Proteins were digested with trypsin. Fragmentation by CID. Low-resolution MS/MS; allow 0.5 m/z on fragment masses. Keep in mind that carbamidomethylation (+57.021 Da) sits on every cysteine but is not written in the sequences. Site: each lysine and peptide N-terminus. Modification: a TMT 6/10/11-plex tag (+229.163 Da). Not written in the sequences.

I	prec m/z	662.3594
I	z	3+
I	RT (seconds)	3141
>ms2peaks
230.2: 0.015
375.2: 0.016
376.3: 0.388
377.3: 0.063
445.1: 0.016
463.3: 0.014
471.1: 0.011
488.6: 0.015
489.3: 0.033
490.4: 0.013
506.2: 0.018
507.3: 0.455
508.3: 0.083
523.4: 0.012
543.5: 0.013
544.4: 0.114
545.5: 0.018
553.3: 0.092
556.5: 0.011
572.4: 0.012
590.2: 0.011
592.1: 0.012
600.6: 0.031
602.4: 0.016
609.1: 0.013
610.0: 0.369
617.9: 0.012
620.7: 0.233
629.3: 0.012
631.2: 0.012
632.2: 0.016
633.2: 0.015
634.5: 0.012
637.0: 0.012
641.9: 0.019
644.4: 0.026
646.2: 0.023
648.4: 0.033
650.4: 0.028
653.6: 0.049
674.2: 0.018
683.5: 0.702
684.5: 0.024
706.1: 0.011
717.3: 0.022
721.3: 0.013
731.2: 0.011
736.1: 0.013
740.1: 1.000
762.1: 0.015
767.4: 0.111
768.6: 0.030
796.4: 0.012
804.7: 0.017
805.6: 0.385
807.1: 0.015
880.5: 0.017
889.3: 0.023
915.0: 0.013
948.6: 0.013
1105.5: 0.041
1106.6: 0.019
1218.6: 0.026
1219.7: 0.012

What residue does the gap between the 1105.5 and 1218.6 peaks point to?
The step is 113.1; leucine or isoleucine (L/I) has residue mass 113.1 and matches it.

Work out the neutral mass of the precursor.
(m/z − 1.00728) × 3 = 1984.056 Da.

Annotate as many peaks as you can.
{"y(1)+": 376.3, "y(2)+": 507.3, "y(3)+": 620.7, "y(4)+": 767.4, "b(4)+": 646.2, "b(5)+": 717.3, "b(7)+": 889.3, "b(9)+": 1105.5, "b(9)++": 553.3, "b(10)+": 1218.6, "b(10)++": 610.0, "b(11)++": 683.5, "b(12)++": 740.1, "b(13)++": 805.6, "b(9)-H2O++": 544.4, "y(1)+ 13C": 377.3, "y(2)+ 13C": 508.3, "y(4)+ 13C": 768.6, "b(9)+ 13C": 1106.6, "b(10)+ 13C": 1219.7}

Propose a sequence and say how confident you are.
SVETAGDSELFLMK
Certainty: very high